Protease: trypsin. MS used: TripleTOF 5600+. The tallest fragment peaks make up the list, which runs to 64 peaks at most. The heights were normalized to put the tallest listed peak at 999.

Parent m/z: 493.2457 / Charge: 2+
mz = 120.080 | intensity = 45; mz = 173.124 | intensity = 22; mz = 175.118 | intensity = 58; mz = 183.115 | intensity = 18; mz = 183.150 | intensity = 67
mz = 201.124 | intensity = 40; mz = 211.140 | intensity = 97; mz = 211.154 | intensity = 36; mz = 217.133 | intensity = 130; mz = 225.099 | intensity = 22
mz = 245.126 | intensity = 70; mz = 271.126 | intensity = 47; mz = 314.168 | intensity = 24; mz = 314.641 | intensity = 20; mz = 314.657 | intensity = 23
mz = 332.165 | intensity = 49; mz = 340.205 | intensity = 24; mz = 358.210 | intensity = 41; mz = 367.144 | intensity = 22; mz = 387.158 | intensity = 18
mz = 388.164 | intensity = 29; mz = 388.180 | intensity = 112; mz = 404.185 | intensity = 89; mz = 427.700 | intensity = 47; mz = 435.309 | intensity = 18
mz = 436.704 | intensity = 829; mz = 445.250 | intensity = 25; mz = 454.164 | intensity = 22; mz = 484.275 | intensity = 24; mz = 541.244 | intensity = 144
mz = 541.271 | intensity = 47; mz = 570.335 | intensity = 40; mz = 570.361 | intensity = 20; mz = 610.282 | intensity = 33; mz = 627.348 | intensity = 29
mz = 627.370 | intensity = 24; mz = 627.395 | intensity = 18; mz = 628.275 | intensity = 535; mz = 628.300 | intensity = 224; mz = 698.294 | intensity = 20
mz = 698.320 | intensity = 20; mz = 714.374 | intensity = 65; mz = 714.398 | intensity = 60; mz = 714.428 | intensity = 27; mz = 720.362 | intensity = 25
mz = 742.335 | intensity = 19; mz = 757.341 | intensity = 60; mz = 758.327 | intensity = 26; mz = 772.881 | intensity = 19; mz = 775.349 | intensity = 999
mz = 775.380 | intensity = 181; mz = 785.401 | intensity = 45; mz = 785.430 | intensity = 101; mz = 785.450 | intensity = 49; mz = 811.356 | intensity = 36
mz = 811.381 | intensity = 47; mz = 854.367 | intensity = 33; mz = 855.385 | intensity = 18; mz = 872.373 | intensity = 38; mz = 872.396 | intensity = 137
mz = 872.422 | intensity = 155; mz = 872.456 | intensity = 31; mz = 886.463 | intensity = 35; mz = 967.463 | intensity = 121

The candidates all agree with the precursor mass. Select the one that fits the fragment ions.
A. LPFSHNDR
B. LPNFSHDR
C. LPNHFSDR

LPFSHNDR, candidate A. Tally of matched b and y ions: 14 for A, 7 for B and 7 for C.

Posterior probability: 0.99
Peak assignments:
120.080 immonium F
175.118 y(1)+
183.150 a(2)+
211.140 b(2)+
217.133 int. PF-CO
225.099 int. SH
245.126 int. PF
271.126 y(4)++
314.641 y(5)++
340.205 b(3)-H2O+
358.210 b(3)+
387.158 y(3)-NH3+
388.180 y(6)++
404.185 y(3)+
427.700 y(7)-H2O++
436.704 y(7)++
445.250 b(4)+
454.164 int. SHND
541.244 y(4)+
628.275 y(5)+
757.341 y(6)-H2O+
758.327 y(6)-NH3+
775.349 y(6)+
811.381 b(7)+
855.385 y(7)-NH3+
872.396 y(7)+